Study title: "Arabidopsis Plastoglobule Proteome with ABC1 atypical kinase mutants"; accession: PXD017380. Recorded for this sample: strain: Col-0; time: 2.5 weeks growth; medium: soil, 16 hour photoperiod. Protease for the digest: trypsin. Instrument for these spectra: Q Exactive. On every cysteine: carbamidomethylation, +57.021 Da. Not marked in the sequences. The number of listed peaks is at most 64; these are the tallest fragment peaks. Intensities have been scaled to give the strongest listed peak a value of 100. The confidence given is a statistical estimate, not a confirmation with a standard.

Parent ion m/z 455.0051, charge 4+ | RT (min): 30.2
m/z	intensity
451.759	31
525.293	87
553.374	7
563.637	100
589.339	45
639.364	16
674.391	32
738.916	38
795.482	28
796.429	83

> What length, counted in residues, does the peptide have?
Its length is 15 residues.

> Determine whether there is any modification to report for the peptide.
No reportable modification.

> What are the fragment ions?
451.759 -> y7++; 525.293 -> y8++; 589.339 -> y9++; 674.391 -> y11++; 738.916 -> y12++; 796.429 -> y13++; 563.637 -> y14+++

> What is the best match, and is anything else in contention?
KPDEAVKFLLDTRER
Match confidence: 0.99

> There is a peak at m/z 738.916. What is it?
m/z 738.916 = y12++; the last 12 residues (EAVKFLLDTRER), charge 2+.